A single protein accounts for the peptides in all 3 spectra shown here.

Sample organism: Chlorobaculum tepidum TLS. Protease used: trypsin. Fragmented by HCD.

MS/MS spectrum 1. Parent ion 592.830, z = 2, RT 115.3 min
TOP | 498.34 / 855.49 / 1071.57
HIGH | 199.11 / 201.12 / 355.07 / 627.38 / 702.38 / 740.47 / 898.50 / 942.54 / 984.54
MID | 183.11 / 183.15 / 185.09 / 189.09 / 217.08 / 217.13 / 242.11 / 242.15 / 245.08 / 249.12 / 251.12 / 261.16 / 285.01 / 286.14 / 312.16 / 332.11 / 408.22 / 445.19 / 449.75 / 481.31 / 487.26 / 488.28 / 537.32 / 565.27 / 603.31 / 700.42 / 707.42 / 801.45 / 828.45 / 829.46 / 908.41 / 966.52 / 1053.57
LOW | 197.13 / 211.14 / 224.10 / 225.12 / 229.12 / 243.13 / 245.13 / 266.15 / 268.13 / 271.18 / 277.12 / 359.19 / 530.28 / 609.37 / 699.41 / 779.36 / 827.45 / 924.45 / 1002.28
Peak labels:
498.34  y(4)
627.38  y(5)
740.47  y(6)
855.49  y(7)
984.54  y(8)
1071.57  y(9)
201.12  b(2)
445.19  b(4)
271.18  y(2)-NH3
481.31  y(4)-NH3
609.37  y(5)-H2O
966.52  y(8)-H2O
183.11  b(2)-H2O
312.16  b(3)-H2O
183.15  internal-PL-CO
189.09  internal-SE-CO
211.14  internal-PL
217.08  internal-SE
225.12  internal-IE-H2O
229.12  internal-DI
243.13  internal-IE
245.08  internal-ED
332.11  internal-SED
Leading candidate: LSEDIEPLLR (99%)

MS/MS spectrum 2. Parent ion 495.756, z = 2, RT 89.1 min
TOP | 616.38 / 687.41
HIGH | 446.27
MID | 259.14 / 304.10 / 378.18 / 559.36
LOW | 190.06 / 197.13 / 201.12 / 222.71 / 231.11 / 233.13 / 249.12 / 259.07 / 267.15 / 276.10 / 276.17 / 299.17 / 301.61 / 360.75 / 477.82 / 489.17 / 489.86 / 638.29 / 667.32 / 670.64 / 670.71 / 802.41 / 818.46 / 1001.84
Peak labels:
276.17  y(2)
446.27  y(4)
559.36  y(5)
616.38  y(6)
687.41  y(7)
818.46  y(8)
304.10  b(3)
259.14  y(2)-NH3
276.10  a(3)
299.17  internal-AGLG
Leading candidate: DGMAGLGITR (99%)

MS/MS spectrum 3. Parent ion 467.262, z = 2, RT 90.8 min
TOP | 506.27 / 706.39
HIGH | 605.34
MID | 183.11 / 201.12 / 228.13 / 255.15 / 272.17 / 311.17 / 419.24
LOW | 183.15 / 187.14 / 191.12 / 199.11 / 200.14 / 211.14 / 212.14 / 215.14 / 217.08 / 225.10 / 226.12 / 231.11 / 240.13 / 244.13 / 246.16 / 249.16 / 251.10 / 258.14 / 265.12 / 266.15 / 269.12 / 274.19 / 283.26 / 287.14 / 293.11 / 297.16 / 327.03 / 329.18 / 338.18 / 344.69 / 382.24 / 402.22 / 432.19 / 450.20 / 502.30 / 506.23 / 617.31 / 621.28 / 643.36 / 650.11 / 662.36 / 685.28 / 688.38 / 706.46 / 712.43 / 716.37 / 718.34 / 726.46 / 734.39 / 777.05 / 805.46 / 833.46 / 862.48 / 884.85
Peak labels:
272.17  y(2)
419.24  y(3)
506.27  y(4)
605.34  y(5)
706.39  y(6)
805.46  y(7)
862.48  y(8)
228.13  b(3)
329.18  b(4)
255.15  y(2)-NH3
402.22  y(3)-NH3
688.38  y(6)-H2O
344.69  y(6)-H2O^2
311.17  b(4)-H2O
200.14  a(3)
183.11  internal-VT-H2O
201.12  internal-VT
240.13  internal-GVT-H2O
258.14  internal-GVT
Leading candidate: AGVTVSFPR (99%)

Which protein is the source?
ThiH protein (thiH, Q8KEJ2).

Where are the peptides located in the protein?
LSEDIEPLLR (13-22), AGVTVSFPR (227-235), DGMAGLGITR (282-291).

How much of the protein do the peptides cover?
Out of 355 residues, 29; that is 8%.